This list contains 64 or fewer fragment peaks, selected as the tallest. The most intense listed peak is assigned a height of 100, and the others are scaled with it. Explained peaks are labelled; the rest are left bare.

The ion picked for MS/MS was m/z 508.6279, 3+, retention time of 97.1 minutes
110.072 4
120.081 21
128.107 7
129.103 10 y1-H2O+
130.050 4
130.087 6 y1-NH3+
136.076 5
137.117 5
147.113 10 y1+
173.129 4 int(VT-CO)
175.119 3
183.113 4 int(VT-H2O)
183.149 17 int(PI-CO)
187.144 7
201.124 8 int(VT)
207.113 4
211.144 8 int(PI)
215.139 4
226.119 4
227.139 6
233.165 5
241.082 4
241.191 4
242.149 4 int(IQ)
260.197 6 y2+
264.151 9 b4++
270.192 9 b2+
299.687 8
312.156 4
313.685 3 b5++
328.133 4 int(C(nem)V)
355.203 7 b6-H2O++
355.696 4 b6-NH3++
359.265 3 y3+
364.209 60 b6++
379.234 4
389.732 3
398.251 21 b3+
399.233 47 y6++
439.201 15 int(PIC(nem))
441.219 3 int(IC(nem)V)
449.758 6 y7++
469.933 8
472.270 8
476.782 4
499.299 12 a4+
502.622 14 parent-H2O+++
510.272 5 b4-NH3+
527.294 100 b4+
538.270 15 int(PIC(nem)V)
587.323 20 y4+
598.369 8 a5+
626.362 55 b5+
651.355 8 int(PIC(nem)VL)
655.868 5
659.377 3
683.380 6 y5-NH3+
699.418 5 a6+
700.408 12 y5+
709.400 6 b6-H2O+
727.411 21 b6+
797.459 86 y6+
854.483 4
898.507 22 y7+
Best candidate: RIQEVTPIC(nem)VLK, probability 0.99
Modified residues: N-ethylmaleimide on C9; Molecular formula: C68H118N18O19S; Calculated monoisotopic mass: 1522.8541 Da; Precursor mass error: +5.1 ppm; Cleavages seen: 10 of 11; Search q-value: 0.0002; From protein: Xaa-Pro aminopeptidase ApepP (ApepP, Q9VJG0); Protein positions: 300-311; Organism: Drosophila melanogaster; Precursor neutral mass: 1522.862 Da; Stretches of unproven order: R1-I2

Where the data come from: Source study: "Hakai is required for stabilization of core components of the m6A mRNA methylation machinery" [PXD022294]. The origin of the sample is Drosophila melanogaster. Sample conditions: strain: S2R+; material: cells; silac mix: Hakai knockdown (heavy) vs lacZ control knockdown (light), forward. Digestion: trypsin. Acquisition details: instrument Q Exactive Plus, fragmentation HCD.